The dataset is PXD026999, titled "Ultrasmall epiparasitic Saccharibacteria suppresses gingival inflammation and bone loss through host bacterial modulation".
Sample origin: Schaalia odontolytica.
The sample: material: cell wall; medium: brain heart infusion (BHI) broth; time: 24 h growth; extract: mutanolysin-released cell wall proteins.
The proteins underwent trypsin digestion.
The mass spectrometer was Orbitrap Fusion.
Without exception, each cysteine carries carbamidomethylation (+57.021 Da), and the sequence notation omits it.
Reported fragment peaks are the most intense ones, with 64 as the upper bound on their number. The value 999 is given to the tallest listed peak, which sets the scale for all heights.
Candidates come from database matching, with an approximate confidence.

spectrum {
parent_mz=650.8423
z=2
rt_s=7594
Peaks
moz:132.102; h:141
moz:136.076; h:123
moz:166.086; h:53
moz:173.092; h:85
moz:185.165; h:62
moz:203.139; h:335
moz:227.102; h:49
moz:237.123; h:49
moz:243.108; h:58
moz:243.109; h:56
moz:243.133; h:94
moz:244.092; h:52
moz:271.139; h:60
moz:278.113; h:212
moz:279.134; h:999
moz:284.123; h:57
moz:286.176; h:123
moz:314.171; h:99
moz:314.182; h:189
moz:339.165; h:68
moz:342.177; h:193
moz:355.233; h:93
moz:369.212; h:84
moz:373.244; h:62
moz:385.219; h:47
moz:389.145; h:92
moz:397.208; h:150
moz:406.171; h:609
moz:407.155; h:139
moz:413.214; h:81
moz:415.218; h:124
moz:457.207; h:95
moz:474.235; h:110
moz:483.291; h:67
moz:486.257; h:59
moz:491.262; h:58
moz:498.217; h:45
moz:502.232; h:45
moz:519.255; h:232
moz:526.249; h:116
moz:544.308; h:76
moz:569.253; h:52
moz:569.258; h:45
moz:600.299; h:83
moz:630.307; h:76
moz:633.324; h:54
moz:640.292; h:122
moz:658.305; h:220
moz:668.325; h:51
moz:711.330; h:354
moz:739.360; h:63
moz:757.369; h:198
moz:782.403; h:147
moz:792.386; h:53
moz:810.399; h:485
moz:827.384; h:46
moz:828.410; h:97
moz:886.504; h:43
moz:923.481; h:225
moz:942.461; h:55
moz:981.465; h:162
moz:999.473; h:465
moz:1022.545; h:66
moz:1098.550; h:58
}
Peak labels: 132.102: y1, 203.139: y2, 243.109: AGGG internal, 271.139: GGGV internal, 544.308: y7, 630.307: a7, 640.292: b7-18, 658.305: b7, 739.360: b8-18, 757.369: b8, 810.399: b9-18, 828.410: b9, 942.461: b11, 981.465: b12-18, 999.473: b12, 1098.550: b13
Rank 1: AASEEGLVAGGGVAL
Chance of being right: 0.99
Modifications: none; Formula: C55H93N15O21